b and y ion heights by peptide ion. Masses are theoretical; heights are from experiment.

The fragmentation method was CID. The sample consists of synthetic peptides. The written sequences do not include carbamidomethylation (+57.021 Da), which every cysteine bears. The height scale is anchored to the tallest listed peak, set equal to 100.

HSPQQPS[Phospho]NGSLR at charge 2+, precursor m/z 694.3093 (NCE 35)
225.098,"58" <b2>
288.203,"4" <y2>
357.153,"1" <y6²⁺>
375.235,"4" <y3>
405.679,"4" <y7²⁺>
432.257,"10" <y4>
450.210,"11" <b4>
469.708,"1" <y8²⁺>
533.737,"54" <y9²⁺>
546.299,"25" <y5>
550.711,"3" <b10²⁺>
578.268,"100" <b5>
582.264,"36" <y10²⁺>
607.253,"3" <b11²⁺>
625.780,"37" <y11²⁺>
675.321,"6" <b6>
713.298,"27" <y6>
810.351,"74" <y7>
842.319,"2" <b7>
938.409,"2" <y8>
956.362,"2" <b8>
1013.384,"2" <b9>
1066.468,"41" <y9>
1163.521,"87" <y10>
1213.500,"3" <b11>
1250.552,"3" <y11>

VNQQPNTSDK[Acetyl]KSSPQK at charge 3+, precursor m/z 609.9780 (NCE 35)
214.119,"6" <b2>
337.695,"1" <y6²⁺>
342.177,"9" <b3>
372.224,"2" <y3>
422.748,"11" <y7²⁺>
470.236,"16" <b4>
480.261,"3" <y8²⁺>
523.777,"4" <y9²⁺>
546.288,"3" <y5>
574.301,"2" <y10²⁺>
577.775,"25" <b10²⁺>
631.323,"4" <y11²⁺>
679.849,"100" <y12²⁺>
743.878,"34" <y13²⁺>
807.908,"58" <y14²⁺>
841.411,"2" <b15²⁺>
844.489,"2" <y7>
864.929,"12" <y15²⁺>
984.438,"2" <b9>

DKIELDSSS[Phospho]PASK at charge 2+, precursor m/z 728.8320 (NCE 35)
234.145,"4" <y2>
244.129,"6" <b2>
305.182,"1" <y3>
357.213,"10" <b3>
402.235,"26" <y4>
444.719,"3" <b8²⁺>
486.256,"8" <b4>
528.218,"2" <b9²⁺>
569.233,"3" <y5>
599.340,"11" <b5>
656.265,"5" <y6>
671.319,"100" <y12²⁺>
714.367,"16" <b6>
743.297,"11" <y7>
801.399,"2" <b7>
858.324,"15" <y8>
888.431,"4" <b8>
971.408,"13" <y9>
1055.429,"1" <b9>
1100.451,"7" <y10>
1213.535,"10" <y11>
1223.519,"3" <b11>

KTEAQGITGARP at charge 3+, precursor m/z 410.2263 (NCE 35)
200.619,"1" <y4²⁺>
215.618,"1" <b4²⁺>
230.150,"3" <b2>
251.143,"50" <y5²⁺>
272.172,"4" <y2>
279.648,"4" <b5²⁺>
308.158,"8" <b6²⁺>
336.195,"2" <y7²⁺>
343.209,"11" <y3>
359.193,"2" <b3>
364.701,"70" <b7²⁺>
400.230,"62" <y4>
415.224,"7" <b8²⁺>
430.230,"4" <b4>
435.743,"2" <y9²⁺>
443.735,"5" <b9²⁺>
501.278,"100" <y5>
550.788,"2" <y11²⁺>
557.304,"37" <b11²⁺>
558.288,"11" <b5>
614.362,"1" <y6>
615.310,"28" <b6>
671.383,"3" <y7>
728.394,"22" <b7>

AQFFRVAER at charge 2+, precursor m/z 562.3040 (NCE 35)
175.119,"39" <y1>
200.103,"23" <b2>
304.162,"4" <y2>
315.688,"2" <y5²⁺>
347.171,"8" <b3>
375.199,"19" <y3>
389.222,"6" <y6²⁺>
410.727,"1" <b7²⁺>
462.756,"12" <y7²⁺>
474.267,"26" <y4>
475.248,"12" <b8²⁺>
494.240,"3" <b4>
526.785,"10" <y8²⁺>
630.368,"2" <y5>
650.341,"15" <b5>
749.409,"9" <b6>
777.437,"4" <y6>
820.446,"18" <b7>
924.505,"6" <y7>
949.489,"100" <b8>

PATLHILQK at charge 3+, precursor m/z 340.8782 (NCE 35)
147.113,"17" <y1>
169.097,"13" <b2>
251.173,"24" <y4²⁺>
260.648,"100" <b5²⁺>
270.145,"7" <b3>
275.171,"8" <y2>
317.190,"34" <b6²⁺>
319.703,"25" <y5²⁺>
373.732,"16" <b7²⁺>
376.245,"9" <y6²⁺>
383.229,"19" <b4>
388.255,"58" <y3>
426.769,"79" <y7²⁺>
437.761,"17" <b8²⁺>
462.287,"81" <y8²⁺>
501.340,"62" <y4>
520.288,"41" <b5>
633.372,"6" <b6>
638.398,"9" <y5>
746.456,"3" <b7>

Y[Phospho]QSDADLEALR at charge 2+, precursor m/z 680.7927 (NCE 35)
288.203,"8" <y2>
359.240,"22" <y3>
372.096,"42" <b2>
459.128,"6" <b3>
488.283,"22" <y4>
495.249,"1" <y9²⁺>
559.278,"11" <y10²⁺>
574.154,"8" <b4>
601.367,"20" <y5>
645.192,"17" <b5>
716.394,"24" <y6>
760.219,"10" <b6>
787.431,"18" <y7>
873.303,"10" <b7>
902.458,"24" <y8>
989.490,"100" <y9>
1002.345,"14" <b8>
1073.382,"6" <b9>
1186.466,"13" <b10>

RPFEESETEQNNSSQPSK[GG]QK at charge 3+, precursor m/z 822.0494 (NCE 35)
254.161,"3" <b2>
275.171,"2" <y2>
351.201,"6" <y5²⁺>
401.230,"1" <b3>
488.722,"2" <b8²⁺>
502.262,"2" <y8²⁺>
517.309,"4" <y3>
530.272,"3" <b4>
553.243,"3" <b9²⁺>
559.283,"4" <y9²⁺>
604.341,"3" <y4>
616.305,"3" <y10²⁺>
617.273,"6" <b10²⁺>
659.315,"4" <b5>
674.294,"6" <b11²⁺>
680.334,"4" <y11²⁺>
701.394,"100" <y5>
731.316,"12" <b12²⁺>
744.856,"3" <y12²⁺>
746.347,"3" <b6>
774.832,"15" <b13²⁺>
795.379,"6" <y13²⁺>
859.901,"2" <y14²⁺>
875.389,"12" <b7>
882.377,"21" <b15²⁺>
903.417,"2" <y15²⁺>
916.485,"19" <y7>
930.903,"2" <b16²⁺>
967.938,"2" <y16²⁺>
976.437,"9" <b8>
1003.517,"11" <y8>
1095.488,"4" <b18²⁺>
1105.480,"17" <b9>
1117.560,"6" <y9>
1154.520,"1" <y19²⁺>
1159.518,"9" <b19²⁺>
1231.603,"3" <y10>
1233.538,"10" <b10>
1347.581,"5" <b11>
1461.624,"2" <b12>
1635.688,"1" <b14>
1763.747,"3" <b15>

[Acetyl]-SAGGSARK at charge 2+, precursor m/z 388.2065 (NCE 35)
147.113,"4" <y1>
201.087,"8" <b2>
258.108,"10" <b3>
259.656,"7" <y5²⁺>
288.167,"40" <y6²⁺>
303.214,"3" <y2>
315.130,"15" <b4>
323.685,"100" <y7²⁺>
374.251,"11" <y3>
402.162,"1" <b5>
461.283,"12" <y4>
473.199,"1" <b6>
518.305,"24" <y5>
575.326,"31" <y6>
629.300,"9" <b7>
646.363,"6" <y7>

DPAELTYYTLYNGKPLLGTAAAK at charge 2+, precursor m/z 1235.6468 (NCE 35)
413.167,"2" <b4>
461.272,"1" <y5>
513.819,"1" <y11²⁺>
518.293,"5" <y6>
526.251,"4" <b5>
570.840,"2" <y12²⁺>
627.298,"4" <b6>
631.377,"5" <y7>
744.461,"1" <y8>
759.438,"2" <y15²⁺>
790.362,"8" <b7>
840.970,"2" <y16²⁺>
841.514,"40" <y9>
920.462,"2" <b16²⁺>
922.501,"2" <y17²⁺>
953.425,"12" <b8>
969.609,"7" <y10>
973.025,"4" <y18²⁺>
977.004,"1" <b17²⁺>
1005.515,"2" <b18²⁺>
1026.631,"18" <y11>
1029.567,"6" <y19²⁺>
1054.473,"9" <b9>
1091.557,"1" <b20²⁺>
1094.088,"3" <y20²⁺>
1127.076,"3" <b21²⁺>
1129.607,"6" <y21²⁺>
1140.674,"21" <y12>
1162.594,"9" <b22²⁺>
1167.557,"9" <b10>
1178.133,"100" <y22²⁺>
1303.737,"27" <y13>
1330.620,"9" <b11>
1416.821,"11" <y14>
1444.663,"2" <b12>
1501.685,"6" <b13>
1517.869,"19" <y15>
1629.780,"1" <b14>
1680.932,"17" <y16>
1839.916,"2" <b16>
1843.995,"6" <y17>
1945.043,"4" <y18>
1953.000,"2" <b17>